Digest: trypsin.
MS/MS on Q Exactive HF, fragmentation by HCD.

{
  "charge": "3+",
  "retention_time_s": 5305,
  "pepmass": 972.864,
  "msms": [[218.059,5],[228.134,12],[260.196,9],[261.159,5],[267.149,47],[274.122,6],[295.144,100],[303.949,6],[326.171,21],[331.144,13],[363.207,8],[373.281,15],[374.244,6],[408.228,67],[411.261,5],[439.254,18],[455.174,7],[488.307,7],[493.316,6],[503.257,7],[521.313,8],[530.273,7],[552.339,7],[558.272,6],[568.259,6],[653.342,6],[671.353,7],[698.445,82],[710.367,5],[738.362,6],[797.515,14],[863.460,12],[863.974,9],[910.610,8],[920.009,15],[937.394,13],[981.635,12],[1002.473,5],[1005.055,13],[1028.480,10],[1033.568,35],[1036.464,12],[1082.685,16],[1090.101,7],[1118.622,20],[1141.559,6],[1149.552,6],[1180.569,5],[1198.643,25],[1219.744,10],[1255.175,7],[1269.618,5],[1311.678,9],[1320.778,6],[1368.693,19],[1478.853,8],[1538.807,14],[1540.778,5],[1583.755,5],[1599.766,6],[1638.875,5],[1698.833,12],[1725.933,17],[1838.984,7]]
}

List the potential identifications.
FFLLC[+57.0215]GLGGIISC[+57.0215]GTTHTALVPLDLIK
Conf.: 0.99

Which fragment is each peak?
| m/z | ion |
|---|---|
| 260.196 | y(2) |
| 373.281 | y(3) |
| 488.307 | y(4) |
| 698.445 | y(6) |
| 797.515 | y(7) |
| 910.610 | y(8) |
| 981.635 | y(9) |
| 1082.685 | y(10) |
| 1219.744 | y(11) |
| 1320.778 | y(12) |
| 1478.853 | y(14) |
| 1638.875 | y(15) |
| 1725.933 | y(16) |
| 863.460 | y(16)++ |
| 1838.984 | y(17) |
| 920.009 | y(17)++ |
| 1005.055 | y(19)++ |
| 1033.568 | y(20)++ |
| 1090.101 | y(21)++ |
| 1118.622 | y(22)++ |
| 1198.643 | y(23)++ |
| 1255.175 | y(24)++ |
| 295.144 | b(2) |
| 408.228 | b(3) |
| 521.313 | b(4) |
| 738.362 | b(6) |
| 267.149 | a(2) |
| 493.316 | a(4) |
| 710.367 | a(6) |
| 218.059 | internal C[+57.0215]G |
| 228.134 | internal GLG |
| 261.159 | internal FL |
| 274.122 | internal LC[+57.0215] |
| 326.171 | internal PLD |
| 331.144 | internal LC[+57.0215]G |
| 374.244 | internal FLL |
| 439.254 | internal PLDL |
| 552.339 | internal PLDLI |